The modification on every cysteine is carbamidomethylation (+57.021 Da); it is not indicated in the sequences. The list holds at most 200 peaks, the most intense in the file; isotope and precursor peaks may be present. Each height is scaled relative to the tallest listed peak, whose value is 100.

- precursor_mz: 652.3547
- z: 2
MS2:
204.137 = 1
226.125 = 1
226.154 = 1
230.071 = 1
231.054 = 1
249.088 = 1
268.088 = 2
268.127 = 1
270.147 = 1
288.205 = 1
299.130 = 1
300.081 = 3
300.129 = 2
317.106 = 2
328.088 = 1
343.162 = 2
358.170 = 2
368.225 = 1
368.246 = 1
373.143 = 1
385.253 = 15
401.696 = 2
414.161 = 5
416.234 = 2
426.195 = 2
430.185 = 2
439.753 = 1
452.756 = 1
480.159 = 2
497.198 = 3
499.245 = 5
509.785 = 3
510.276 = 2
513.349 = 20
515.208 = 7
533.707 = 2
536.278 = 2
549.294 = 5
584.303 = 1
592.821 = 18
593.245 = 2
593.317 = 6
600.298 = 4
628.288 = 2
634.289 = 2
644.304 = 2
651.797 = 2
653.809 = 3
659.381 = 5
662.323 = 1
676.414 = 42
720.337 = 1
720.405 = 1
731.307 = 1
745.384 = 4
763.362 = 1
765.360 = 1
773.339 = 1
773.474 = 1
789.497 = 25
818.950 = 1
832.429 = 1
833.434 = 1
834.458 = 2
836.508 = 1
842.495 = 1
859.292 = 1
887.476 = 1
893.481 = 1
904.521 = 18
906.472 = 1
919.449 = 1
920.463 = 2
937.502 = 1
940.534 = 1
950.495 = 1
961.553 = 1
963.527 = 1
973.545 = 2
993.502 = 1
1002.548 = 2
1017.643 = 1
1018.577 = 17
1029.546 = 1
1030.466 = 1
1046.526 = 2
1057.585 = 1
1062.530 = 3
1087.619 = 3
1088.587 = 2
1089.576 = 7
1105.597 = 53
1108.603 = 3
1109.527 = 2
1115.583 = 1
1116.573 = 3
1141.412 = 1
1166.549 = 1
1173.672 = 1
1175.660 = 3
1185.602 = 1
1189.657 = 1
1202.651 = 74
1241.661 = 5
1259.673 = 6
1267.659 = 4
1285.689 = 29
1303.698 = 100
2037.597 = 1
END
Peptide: TPSNDLYKPLR (confident)
Modifications: none
Elemental formula: C58H94N16O18
Explained intensity: 70%
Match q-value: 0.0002
Stretches of unproven order: L10-R11
Peak identities: 1303.698 precursor; 1202.651 y10; 1105.597 y9; 676.414 y5; 789.497 y6; 513.349 y4; 904.521 y7; 592.821 y10-H2O 2+; 1018.577 y8; 385.253 y3; 515.208 b5; 414.161 internal PSND; 659.381 y5-NH3; 600.298 a6; 497.198 b5-H2O; 509.785 y8 2+; 628.288 b6; 317.106 internal SND; 343.162 internal NDL; 368.225 y3-NH3; 226.154 internal KP; 919.449 b8; 268.127 b3-H2O; 288.205 y2; 773.339 b7-H2O

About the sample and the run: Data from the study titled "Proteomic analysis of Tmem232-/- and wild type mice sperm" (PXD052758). Material from Mus musculus was analysed. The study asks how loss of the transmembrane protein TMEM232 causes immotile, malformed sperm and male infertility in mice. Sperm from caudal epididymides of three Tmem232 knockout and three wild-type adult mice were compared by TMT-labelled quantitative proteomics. Enzyme used for proteolysis: trypsin. Run on timsTOF Pro. Fragment peaks have been charge-reduced to 1+ wherever their charge could be determined.